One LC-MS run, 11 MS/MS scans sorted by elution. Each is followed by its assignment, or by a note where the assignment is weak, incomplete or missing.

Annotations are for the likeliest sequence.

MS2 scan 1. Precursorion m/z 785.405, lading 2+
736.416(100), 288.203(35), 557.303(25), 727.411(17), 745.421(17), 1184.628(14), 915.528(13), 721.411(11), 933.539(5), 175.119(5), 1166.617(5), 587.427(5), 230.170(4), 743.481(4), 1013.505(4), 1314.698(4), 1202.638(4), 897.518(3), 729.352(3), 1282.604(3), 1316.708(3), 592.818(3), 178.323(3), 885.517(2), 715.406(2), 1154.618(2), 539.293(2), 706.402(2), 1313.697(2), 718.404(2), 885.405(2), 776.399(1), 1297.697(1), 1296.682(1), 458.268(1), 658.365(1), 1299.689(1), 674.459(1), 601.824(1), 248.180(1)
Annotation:
y1: 175.119
y2: 288.203
y5: 557.303
y7: 729.352
b1: 587.427
b2: 674.459
b5: 1013.505
b8: 1282.604
y5-H2O: 539.293
y9-H3PO4: 885.405
b3-H3PO4: 743.481
b5-H3PO4: 915.528
b5-H3PO4++: 458.268
b8-H3PO4: 1184.628
b8-H3PO4++: 592.818
p-H3PO4++: 736.416
p-H2O++: 776.399
intact tag: 230.170
Peptide: [TMT6plex]-K[TMT6plex]SS[Phospho]GDGPDLR (confidence 98%)
Calculated monoisotopic mass: 1568.7965 Da

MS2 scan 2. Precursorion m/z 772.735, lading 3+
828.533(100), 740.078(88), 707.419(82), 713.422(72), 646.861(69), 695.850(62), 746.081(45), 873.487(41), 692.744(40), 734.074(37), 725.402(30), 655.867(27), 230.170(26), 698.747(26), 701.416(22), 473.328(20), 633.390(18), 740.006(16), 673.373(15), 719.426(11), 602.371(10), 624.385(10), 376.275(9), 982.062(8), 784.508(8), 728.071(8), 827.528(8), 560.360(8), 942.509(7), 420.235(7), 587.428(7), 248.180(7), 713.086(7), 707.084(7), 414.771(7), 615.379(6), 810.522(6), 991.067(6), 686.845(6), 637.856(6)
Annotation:
y1: 376.275
y2: 473.328
y3: 560.360
y6: 873.487
y10++: 695.850
b1: 587.428
y7-H3PO4: 942.509
y10-H3PO4++: 646.861
y10-H2O++: 686.845
b4-H3PO4: 828.533
b4-H3PO4++: 414.771
b8-H3PO4++: 673.373
p-H3PO4+++: 740.078
intact tag: 230.170
Peptide: [TMT6plex]-K[TMT6plex]GTT[Phospho]PPRS[Phospho]PESSPK[TMT6plex] (confidence 95%)
Calculated monoisotopic mass: 2315.1896 Da

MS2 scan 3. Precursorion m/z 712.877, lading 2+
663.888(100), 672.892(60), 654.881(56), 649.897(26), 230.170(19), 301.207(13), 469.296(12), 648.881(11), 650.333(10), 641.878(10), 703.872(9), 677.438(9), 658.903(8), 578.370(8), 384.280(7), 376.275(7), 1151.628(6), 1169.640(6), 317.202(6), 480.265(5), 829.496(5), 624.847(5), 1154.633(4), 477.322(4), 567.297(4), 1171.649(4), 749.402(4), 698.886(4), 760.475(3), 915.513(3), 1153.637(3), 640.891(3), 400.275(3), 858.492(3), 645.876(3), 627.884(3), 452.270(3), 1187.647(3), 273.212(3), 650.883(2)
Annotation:
y1: 376.275
y2: 477.322
y3: 578.370
y4: 677.438
b1: 317.202
b2: 480.265
b3: 567.297
y5-H3PO4: 760.475
b4-H3PO4: 650.333
b5-H3PO4: 749.402
a2: 452.270
p-H3PO4++: 663.888
p-H2O++: 703.872
intact tag: 230.170
Peptide: [TMT6plex]-SYST[Phospho]VTTK[TMT6plex] (confidence 98%)
Calculated monoisotopic mass: 1423.7366 Da

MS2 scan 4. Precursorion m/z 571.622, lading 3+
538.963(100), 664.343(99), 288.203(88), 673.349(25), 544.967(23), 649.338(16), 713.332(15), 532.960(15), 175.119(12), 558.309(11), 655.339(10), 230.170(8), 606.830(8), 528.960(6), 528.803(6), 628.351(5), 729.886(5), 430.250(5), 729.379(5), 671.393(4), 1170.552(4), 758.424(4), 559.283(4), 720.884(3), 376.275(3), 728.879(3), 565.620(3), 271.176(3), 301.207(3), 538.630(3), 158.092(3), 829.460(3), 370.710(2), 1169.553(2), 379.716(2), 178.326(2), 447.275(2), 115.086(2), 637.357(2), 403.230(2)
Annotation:
y1: 175.119
y2: 288.203
y3: 403.230
b1: 301.207
b2: 430.250
b3: 558.309
b4: 671.393
b5: 758.424
b6: 829.460
b8++: 528.803
b11++: 713.332
y1-NH3: 158.092
y2-NH3: 271.176
y5-H3PO4: 559.283
b10-H3PO4++: 606.830
b11-H3PO4++: 664.343
b12-H3PO4++: 720.884
p-H3PO4+++: 538.963
p-H2O+++: 565.620
intact tag: 230.170
Peptide: [TMT6plex]-AEQLSAARSS[Phospho]DLR (confidence 50%); alternatively [TMT6plex]-AEQLSAARS[Phospho]SDLR (confidence 45%)
The peaks do not settle the modification site.

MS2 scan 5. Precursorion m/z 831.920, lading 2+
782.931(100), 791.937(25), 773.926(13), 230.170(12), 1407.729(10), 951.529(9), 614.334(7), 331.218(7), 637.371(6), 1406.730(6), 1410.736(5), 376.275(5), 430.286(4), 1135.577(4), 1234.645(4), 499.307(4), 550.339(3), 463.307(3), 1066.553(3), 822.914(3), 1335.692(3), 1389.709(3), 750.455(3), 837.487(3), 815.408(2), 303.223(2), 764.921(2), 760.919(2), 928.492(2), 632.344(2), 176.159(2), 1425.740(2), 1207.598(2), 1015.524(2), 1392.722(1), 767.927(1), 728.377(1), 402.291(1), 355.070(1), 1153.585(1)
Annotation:
y1: 376.275
y2: 463.307
y3: 550.339
y4: 637.371
y5: 750.455
y6: 837.487
y7: 951.529
y8: 1066.553
b1: 331.218
b2: 430.286
y9-H3PO4: 1135.577
y10-H3PO4: 1234.645
b3-H3PO4: 499.307
b4-H3PO4: 614.334
b5-H3PO4: 728.377
b6-H3PO4: 815.408
b7-H3PO4: 928.492
b8-H3PO4: 1015.524
a1: 303.223
a2: 402.291
p-H3PO4++: 782.931
p-H2O++: 822.914
intact tag: 230.170
Peptide: [TMT6plex]-TVS[Phospho]DNSLSSSK[TMT6plex] (confidence 99%)
Calculated monoisotopic mass: 1661.8279 Da

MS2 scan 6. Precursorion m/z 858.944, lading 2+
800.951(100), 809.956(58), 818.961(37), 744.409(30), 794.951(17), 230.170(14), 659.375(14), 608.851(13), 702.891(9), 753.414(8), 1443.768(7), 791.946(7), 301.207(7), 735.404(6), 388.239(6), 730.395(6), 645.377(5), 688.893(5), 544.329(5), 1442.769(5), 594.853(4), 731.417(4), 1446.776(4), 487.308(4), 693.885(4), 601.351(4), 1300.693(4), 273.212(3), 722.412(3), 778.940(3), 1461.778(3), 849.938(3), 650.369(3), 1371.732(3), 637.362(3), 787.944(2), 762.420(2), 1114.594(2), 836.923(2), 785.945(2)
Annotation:
b1: 301.207
b2: 388.239
b3: 487.308
b4: 601.351
b5: 730.395
b6++: 544.329
b7++: 608.851
b8++: 659.375
b8-H2O++: 650.369
b9-H3PO4++: 693.885
b10-H3PO4++: 744.409
a1: 273.212
p-H3PO4++: 809.956
p-H2O++: 849.938
intact tag: 230.170
Peptide: [TMT6plex]-ASVNEK[TMT6plex]ETS[Phospho]TL (confidence 55%); alternatively [TMT6plex]-ASVNEK[TMT6plex]ETST[Phospho]L (confidence 25%); alternatively [TMT6plex]-ASVNEK[TMT6plex]ET[Phospho]STL (confidence 20%)
The peaks do not settle the modification site.

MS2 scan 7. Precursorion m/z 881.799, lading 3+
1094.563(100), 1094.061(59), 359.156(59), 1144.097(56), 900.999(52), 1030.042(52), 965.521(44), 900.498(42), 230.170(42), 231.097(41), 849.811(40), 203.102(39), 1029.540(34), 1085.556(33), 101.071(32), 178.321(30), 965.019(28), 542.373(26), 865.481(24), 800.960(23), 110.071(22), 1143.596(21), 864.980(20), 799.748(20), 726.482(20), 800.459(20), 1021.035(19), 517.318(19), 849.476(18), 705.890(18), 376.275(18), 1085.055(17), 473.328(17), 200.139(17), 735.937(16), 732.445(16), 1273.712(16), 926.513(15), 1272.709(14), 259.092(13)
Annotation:
y1: 376.275
y4: 732.445
y10: 1272.709
b3: 517.318
b8-H3PO4: 926.513
b11-H3PO4: 1273.712
b20-H3PO4++: 1085.556
Q immonium: 101.071
H immonium: 110.071
intact tag: 230.170
Peptide: [TMT6plex]-TVSPGSVS[Phospho]PIHGQGQAVENLK[TMT6plex] (confidence 45%); alternatively [TMT6plex]-TVSPGS[Phospho]VSPIHGQGQAVENLK[TMT6plex] (confidence 40%)
The peaks do not settle the modification site.

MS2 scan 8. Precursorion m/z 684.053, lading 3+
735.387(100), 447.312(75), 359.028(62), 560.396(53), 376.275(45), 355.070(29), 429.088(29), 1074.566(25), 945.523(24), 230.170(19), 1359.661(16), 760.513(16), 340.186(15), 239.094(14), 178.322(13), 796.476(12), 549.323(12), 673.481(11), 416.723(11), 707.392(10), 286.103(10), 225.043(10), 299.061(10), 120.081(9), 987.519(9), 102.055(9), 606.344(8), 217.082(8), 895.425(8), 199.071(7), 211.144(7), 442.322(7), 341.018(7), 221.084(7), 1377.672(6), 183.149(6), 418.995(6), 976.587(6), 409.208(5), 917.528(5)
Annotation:
y1: 376.275
y2: 447.312
y3: 560.396
y4: 673.481
y5: 760.513
y7: 976.587
b3: 549.323
b4: 606.344
b5: 735.387
b7: 945.523
b8: 1074.566
b11: 1377.672
b11-H2O: 1359.661
a5: 707.392
a7: 917.528
internal-PL-CO: 183.149
internal-ES-H2O: 199.071
internal-PL: 211.144
internal-ES: 217.082
internal-EPL: 340.186
E immonium: 102.055
intact tag: 230.170
Peptide: [TMT6plex]-YGVGEPLESESLIAK[TMT6plex] (confidence 99%)
Calculated monoisotopic mass: 2049.1400 Da

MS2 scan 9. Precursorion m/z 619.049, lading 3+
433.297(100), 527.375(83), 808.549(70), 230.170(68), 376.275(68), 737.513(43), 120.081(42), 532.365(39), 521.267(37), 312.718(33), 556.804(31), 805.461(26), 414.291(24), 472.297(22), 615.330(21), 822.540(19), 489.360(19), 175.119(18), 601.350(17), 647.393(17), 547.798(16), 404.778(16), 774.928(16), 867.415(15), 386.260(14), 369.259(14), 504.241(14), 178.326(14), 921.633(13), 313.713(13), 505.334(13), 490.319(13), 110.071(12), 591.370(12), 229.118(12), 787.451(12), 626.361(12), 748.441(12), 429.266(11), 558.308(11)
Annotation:
y1: 376.275
y2: 433.297
y3: 532.365
y4: 647.393
y5: 748.441
y6: 805.461
b2: 414.291
b3: 527.375
b5: 737.513
b6: 808.549
b7: 921.633
y6-H2O: 787.451
intact tag: 230.170
Peptide: [TMT6plex]-ALIPLALEGTDVGK[TMT6plex] (confidence 99%)
Calculated monoisotopic mass: 1854.1232 Da

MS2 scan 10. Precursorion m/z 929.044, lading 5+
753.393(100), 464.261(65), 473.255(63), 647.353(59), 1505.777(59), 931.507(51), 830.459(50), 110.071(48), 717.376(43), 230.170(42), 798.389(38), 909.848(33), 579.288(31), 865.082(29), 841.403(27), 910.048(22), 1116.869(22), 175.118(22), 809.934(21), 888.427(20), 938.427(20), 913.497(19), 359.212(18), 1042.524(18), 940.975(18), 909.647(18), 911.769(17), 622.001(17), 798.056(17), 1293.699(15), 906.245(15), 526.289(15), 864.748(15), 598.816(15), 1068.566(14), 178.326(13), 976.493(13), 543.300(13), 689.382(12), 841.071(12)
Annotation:
y1: 175.118
y4: 464.261
y5: 579.288
y7++: 526.289
y9: 1293.699
y9++: 647.353
y11: 1505.777
y11++: 753.393
y12++: 809.934
y14++: 940.975
y15++: 976.493
b1: 359.212
b2: 473.255
b4: 717.376
b5: 830.459
b6: 931.507
b7: 1068.566
b8++: 598.816
b6-H2O: 913.497
a4: 689.382
H immonium: 110.071
intact tag: 230.170
Peptide: [TMT6plex]-ENPFLTHQHGK[TMT6plex]DS[Phospho]ESEDEAAC[Methylthio]LLPDLEK[TMT6plex]DDFAAR (confidence 45%); alternatively [TMT6plex]-ENPFLTHQHGK[TMT6plex]DSES[Phospho]EDEAAC[Methylthio]LLPDLEK[TMT6plex]DDFAAR (confidence 40%)
The peaks do not settle the modification site.

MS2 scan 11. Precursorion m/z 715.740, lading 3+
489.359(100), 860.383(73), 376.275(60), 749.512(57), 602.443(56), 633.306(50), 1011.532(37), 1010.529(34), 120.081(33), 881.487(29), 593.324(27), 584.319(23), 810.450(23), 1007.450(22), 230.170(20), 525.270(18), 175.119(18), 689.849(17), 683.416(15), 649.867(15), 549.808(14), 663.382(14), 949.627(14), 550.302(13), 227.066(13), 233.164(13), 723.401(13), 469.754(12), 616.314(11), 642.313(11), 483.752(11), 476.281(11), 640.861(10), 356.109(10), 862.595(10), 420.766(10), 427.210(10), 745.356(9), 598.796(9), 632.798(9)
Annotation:
y1: 376.275
y2: 489.359
y3: 602.443
y4: 749.512
y5: 862.595
y6: 949.627
b6++: 427.210
b7++: 483.752
b9++: 598.796
b10++: 642.313
b8-H2O++: 525.270
b9-H3PO4++: 549.808
b10-H3PO4++: 593.324
b10-H2O++: 633.306
b11-H3PO4++: 649.867
b11-H2O++: 689.849
b12-H3PO4++: 723.401
F immonium: 120.081
intact tag: 230.170
Peptide: [TMT6plex]-RVSS[Phospho]GGLTESLFILK[TMT6plex] (confidence 65%); alternatively [TMT6plex]-RVS[Phospho]SGGLTESLFILK[TMT6plex] (confidence 35%)
The peaks do not settle the modification site.

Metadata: The material is from Mus musculus. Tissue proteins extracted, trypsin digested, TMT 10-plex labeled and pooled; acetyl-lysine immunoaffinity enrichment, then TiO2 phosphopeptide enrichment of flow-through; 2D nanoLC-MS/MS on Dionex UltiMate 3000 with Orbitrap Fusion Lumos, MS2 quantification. Experimental condition: strain: C57BL/6J; material: quadriceps muscle; extract: TiO2 phosphopeptide enrichment (acetyl-lysine flow-through); sex: female; mixed groups: young, aged, aged + Corylin, pooled reference. Cleaved with trypsin. Instrument: Orbitrap Fusion Lumos.